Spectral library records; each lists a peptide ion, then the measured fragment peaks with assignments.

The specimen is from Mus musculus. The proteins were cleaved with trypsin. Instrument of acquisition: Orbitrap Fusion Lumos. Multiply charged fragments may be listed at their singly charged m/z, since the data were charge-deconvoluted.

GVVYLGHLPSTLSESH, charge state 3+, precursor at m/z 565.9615
[
143.118=4.7
156.077=17.2 (y1)
157.097=9.3 (b2)
159.092=8.7
167.093=3.3
175.119=4.9
178.053=4.9
183.149=5.5
185.165=7.2
195.088=7.2
210.025=3.6
211.144=5.5
213.160=3.4
223.156=3.2
225.098=3.2 (y2-H2O)
232.140=5.4
233.165=28.4
235.144=9.1
243.109=8.9 (y2)
249.125=3.4
251.150=4.4
256.165=8.4 (b3)
260.042=4.2
261.160=22.0
263.139=4.1
277.118=4.8
308.172=19.2 (internal LGH)
385.184=2.7
393.262=4.1
418.205=16.9
421.256=4.9 (internal LGHL)
430.229=2.9
443.241=5.8
450.128=5.1
459.184=10.3 (y4)
471.236=7.8 (internal YLGH)
484.252=3.6
531.291=18.3
542.311=4.2
556.326=7.9
570.301=4.4
572.271=3.0 (y5)
582.788=4.7 (y11++)
584.322=13.5
644.376=3.8
673.315=2.9 (y6)
683.388=6.0
741.427=100.0
760.353=4.0 (y7)
770.398=2.7 (y14++)
770.892=2.9
821.386=4.0
839.395=6.2 (y8-H2O)
842.477=2.8
852.462=4.3
857.401=58.0 (y8)
870.469=39.7
961.363=5.1
970.485=10.1 (y9)
1017.531=11.2
1025.372=3.7
1069.356=11.7
1277.646=7.4 (y12)
1440.715=11.6 (y13)
]
ID confidence: 99%

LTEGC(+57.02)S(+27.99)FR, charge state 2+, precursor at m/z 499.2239
[
101.071=3.5
102.055=2.9 (imm E)
120.081=7.5 (imm F)
125.108=4.3
129.102=6.2
133.043=3.1 (imm C(cam))
136.076=3.1
142.123=19.0
147.113=4.4
152.107=10.1
157.134=2.7
158.093=4.5 (y1-NH3)
169.061=2.8
169.134=7.9
175.119=14.4 (y1)
187.145=35.9 (a2)
197.129=15.4 (b2-H2O)
203.103=11.4 (internal TE-CO)
212.103=3.5
213.087=5.8 (internal TE-H2O)
214.155=3.9
215.140=16.7 (b2)
231.098=7.8 (internal TE)
235.109=7.8
252.135=3.3
267.110=2.6
280.166=3.8
286.177=3.9
298.178=4.3
299.128=2.7 (y4++)
305.161=3.7 (y2-NH3)
307.105=3.8
322.189=5.5 (y2)
325.188=3.2
326.173=8.3 (b3-H2O)
329.093=4.9
368.157=3.6
391.210=2.6
402.179=3.0
419.198=3.4
437.215=12.7 (y3)
453.250=3.1
464.215=3.8
481.243=7.2
482.229=3.7
517.255=5.6
551.242=3.1
597.248=8.5 (y4)
608.263=9.2
637.242=4.3 (y5-NH3)
646.297=4.1
654.268=76.5 (y5)
692.327=5.1
717.352=2.7
727.410=4.4
737.305=18.1
765.300=11.6 (y6-H2O)
766.289=5.0 (y6-NH3)
783.311=100.0 (y6)
838.354=6.6
840.331=3.7
866.343=5.7 (y7-H2O)
884.358=67.6 (y7)
894.344=10.7
]
ID confidence: 90%

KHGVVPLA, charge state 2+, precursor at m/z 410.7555
[
90.055=3.3 (y1)
110.071=3.4 (imm H)
115.087=10.6
120.081=7.0
129.102=8.7
130.086=2.8
136.076=3.9
147.113=4.4
158.093=4.3
175.119=9.0
181.134=4.9
182.111=5.4
183.150=29.4
195.088=3.8
197.129=3.3
203.139=6.5 (y2)
210.622=32.5
211.145=15.7
214.119=3.9
231.125=8.4
238.653=4.3
240.135=2.9
246.159=43.4
247.112=11.8
247.166=6.1
249.135=2.5 (b2-NH3)
262.141=5.1
266.162=12.8 (b2)
276.146=4.1
294.157=8.9
300.193=12.4 (y3)
319.112=4.0
322.152=5.2
323.183=2.7 (b3)
363.215=8.0
365.231=10.8
393.226=12.4
394.256=4.0 (a4)
403.211=3.0
420.237=10.4
422.252=8.8 (b4)
464.264=7.0
476.299=4.3
486.283=7.4
490.312=11.9
493.326=11.1 (a5)
503.310=3.2 (b5-H2O)
504.297=2.6 (b5-NH3)
519.306=100.0
521.321=31.8 (b5)
524.198=3.0
533.321=23.2
535.302=4.9
561.388=3.1
589.383=13.2
590.379=25.9 (a6)
604.395=7.6
606.337=8.5
613.386=2.7
618.374=26.8 (b6)
632.389=11.4
659.393=2.7
707.311=5.7
720.380=6.3
]
ID confidence: 99%

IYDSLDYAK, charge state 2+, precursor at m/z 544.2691
[
136.076=38.7 (imm Y)
147.113=4.3 (y1)
160.043=5.1
173.129=3.9
175.119=2.0
176.020=1.7
178.053=4.9
188.071=2.8
200.139=5.3 (y2-H2O)
201.123=5.0 (y2-NH3)
203.066=2.2 (internal DS)
210.026=2.2
218.150=6.5 (y2)
228.135=1.8
229.155=13.1
249.160=48.7 (a2)
251.103=2.4 (internal YD-CO)
260.041=3.9
277.155=6.3 (b2)
279.098=3.9 (internal YD)
284.162=2.3
298.140=3.0 (internal DSL-H2O)
315.168=2.1
316.152=4.3 (internal DSL)
323.020=3.7
343.199=3.1
344.202=3.2
350.136=2.0 (internal DYA)
351.050=2.3
366.130=1.9 (internal YDS)
381.215=16.0 (y3)
383.021=1.7
392.183=3.6 (b3)
431.179=9.8 (internal DSLD)
467.971=1.6
468.255=1.8
469.991=1.8
479.217=2.3 (b4)
496.242=9.7 (y4)
496.567=1.7
502.236=1.9
549.222=1.8
576.231=2.5
594.243=7.0
609.326=6.5 (y5)
620.261=1.6
632.338=2.0
653.296=2.5
665.279=4.0
696.358=27.6 (y6)
716.325=1.8
752.850=1.7
759.858=2.2
761.381=3.6
766.857=3.3
793.384=2.6
794.369=2.3
811.386=100.0 (y7)
860.448=5.1
956.434=3.5 (y8-H2O)
974.448=74.6 (y8)
1284.601=1.7
1419.620=9.6
1499.696=3.1
]
ID confidence: 99%